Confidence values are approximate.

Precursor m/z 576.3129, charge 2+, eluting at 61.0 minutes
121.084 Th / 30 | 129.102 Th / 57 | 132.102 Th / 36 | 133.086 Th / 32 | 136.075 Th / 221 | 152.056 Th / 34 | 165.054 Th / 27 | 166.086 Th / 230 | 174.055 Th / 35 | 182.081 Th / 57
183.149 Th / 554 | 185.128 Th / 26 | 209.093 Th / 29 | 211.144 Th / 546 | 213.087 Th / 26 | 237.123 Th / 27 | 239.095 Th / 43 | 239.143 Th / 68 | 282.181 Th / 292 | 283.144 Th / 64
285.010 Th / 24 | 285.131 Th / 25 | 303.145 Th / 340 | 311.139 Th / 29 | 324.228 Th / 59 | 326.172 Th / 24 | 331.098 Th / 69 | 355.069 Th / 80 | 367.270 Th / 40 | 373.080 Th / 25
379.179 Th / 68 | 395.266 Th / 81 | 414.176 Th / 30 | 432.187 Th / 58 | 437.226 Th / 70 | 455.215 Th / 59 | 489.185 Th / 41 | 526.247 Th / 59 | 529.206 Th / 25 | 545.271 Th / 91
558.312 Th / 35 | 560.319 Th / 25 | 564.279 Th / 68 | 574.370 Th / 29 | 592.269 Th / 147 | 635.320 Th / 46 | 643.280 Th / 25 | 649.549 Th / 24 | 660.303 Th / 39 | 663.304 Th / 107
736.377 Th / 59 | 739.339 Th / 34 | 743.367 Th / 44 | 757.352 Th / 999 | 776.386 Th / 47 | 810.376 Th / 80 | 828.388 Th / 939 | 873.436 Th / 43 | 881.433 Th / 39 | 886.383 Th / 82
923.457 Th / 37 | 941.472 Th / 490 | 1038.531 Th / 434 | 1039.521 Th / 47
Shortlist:
- LPIAPDLEHF (99%)
PTMs: none
Formula: C55H82N12O15
Monoisotopic mass: 1150.6023 Da
Mass error: +7.8 ppm
Intensity explained: 75%
Cleavages seen: 9 of 9
Protein: G patch domain-containing protein 8 (GPATCH8, Q9UKJ3)
Location: 1270-1279
Protein's organism: Homo sapiens
Order not fixed by the main ion series: none
Assignments: 166.086 = y1, 303.145 = y2, 432.187 = y3, 545.271 = y4, 660.303 = y5, 757.352 = y6, 379.179 = y6++, 828.388 = y7, 941.472 = y8, 1038.531 = y9, 211.144 = b2, 324.228 = b3, 395.266 = b4, 414.176 = y3-H2O, 739.339 = y6-H2O, 810.376 = y7-H2O, 923.457 = y8-H2O, 183.149 = a2, 367.270 = a4, 185.128 = internal IA, 213.087 = internal PD, 282.181 = internal PIA, 326.172 = internal PDL, 455.215 = internal PDLE, 592.269 = internal PDLEH

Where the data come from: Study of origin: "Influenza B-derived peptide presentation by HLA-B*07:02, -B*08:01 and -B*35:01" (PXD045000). Species of origin: Homo sapiens. Sample conditions: strain: C1R.B*35:01; material: B-lymphoblastoid cells; genotype: transfected with HLA-B*35:01; treatment: uninfected; extract: HLA class I peptides immunopurified with W6/32 antibody; fraction: pool 8. The peptides under study were measured in the absence of a protease digestion step. The instrument in this experiment was Q Exactive.